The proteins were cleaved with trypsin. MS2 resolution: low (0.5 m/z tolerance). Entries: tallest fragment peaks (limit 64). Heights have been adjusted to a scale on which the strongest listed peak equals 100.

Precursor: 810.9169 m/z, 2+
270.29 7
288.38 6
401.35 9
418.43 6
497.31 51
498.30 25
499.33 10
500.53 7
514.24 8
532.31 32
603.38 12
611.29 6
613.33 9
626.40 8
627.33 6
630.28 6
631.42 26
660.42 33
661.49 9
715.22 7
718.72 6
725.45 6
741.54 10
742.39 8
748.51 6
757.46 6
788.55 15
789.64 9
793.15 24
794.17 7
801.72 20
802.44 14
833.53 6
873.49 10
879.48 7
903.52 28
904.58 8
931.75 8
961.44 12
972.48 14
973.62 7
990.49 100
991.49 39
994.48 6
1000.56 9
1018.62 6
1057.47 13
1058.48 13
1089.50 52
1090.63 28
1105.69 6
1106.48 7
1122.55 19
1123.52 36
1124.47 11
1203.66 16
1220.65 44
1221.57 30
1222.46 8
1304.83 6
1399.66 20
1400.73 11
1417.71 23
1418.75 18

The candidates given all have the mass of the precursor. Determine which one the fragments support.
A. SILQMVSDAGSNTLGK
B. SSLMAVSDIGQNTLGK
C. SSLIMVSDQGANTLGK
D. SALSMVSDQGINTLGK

SSLIMVSDQGANTLGK, listed as C. For the b and y ions, the match counts are 6 for A, 10 for B, 20 for C and 7 for D.

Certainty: very high, 99%
What each peak is: 270.29 -> b3-H2O; 288.38 -> b3; 401.35 -> b4; 418.43 -> y4; 532.31 -> y5 or b5; 603.38 -> y6; 613.33 -> b6-H2O; 631.42 -> b6; 660.42 -> y7; 661.49 -> y7 iso1; 788.55 -> y8; 789.64 -> y8 iso1; 801.72 -> precursor-H2O++; 833.53 -> b8; 903.52 -> y9; 904.58 -> y9 iso1; 961.44 -> b9; 972.48 -> y10-H2O; 973.62 -> y10-H2O iso1; 990.49 -> y10; 991.49 -> y10 iso1; 1000.56 -> b10-H2O; 1018.62 -> b10; 1089.50 -> y11; 1090.63 -> y11 iso1; 1203.66 -> b12; 1220.65 -> y12; 1221.57 -> y12 iso1; 1304.83 -> b13; 1399.66 -> b14-H2O; 1417.71 -> b14; 1418.75 -> b14 iso1